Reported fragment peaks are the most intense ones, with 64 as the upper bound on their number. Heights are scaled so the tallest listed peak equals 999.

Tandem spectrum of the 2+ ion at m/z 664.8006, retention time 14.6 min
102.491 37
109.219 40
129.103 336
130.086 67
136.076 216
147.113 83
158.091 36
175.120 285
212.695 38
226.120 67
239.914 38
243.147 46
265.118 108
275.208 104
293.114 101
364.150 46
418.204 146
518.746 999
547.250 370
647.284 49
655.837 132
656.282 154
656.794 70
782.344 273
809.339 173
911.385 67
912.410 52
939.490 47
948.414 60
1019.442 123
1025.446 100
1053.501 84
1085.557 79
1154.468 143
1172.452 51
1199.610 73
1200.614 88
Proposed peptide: YEARFDENER - 0.99
Mods: none
Formula: C56H81N17O21
Monoisotopic mass: 1327.5793 Da
Backbone bonds with an ion: 7 of 9
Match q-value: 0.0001
Observed mass: 1327.587 Da
Order taken from the database: Y1-E2, F5-D6
Fragment assignments: 175.120 [y1 +R]; 418.204 [y3 +NE]; 547.250 [y4 +E]; 809.339 [y6 +FD]; 518.746 [y8(2+) +AR]; 293.114 [b2 +YE]; 364.150 [b3 +A]; 782.344 [b6 +RFD]; 911.385 [b7 +E]; 1025.446 [b8 +N]; 1154.468 [b9 +E]; 158.091 [y1-17]; 948.414 [y7-17]; 1019.442 [y8-17]; 265.118 [a2]; 656.282 [p-17(2+)]; 136.076 [imm Y]

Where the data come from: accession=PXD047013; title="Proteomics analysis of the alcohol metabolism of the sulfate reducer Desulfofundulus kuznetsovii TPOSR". The sample analysed here came from Desulfofundulus sp. TPOSR. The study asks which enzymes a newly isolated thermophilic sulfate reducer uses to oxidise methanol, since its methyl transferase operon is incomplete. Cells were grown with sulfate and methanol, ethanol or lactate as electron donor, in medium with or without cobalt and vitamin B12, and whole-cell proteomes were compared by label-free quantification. Peptides were generated by digestion with trypsin. Instrument: Orbitrap Exploris 480; fragmentation: HCD.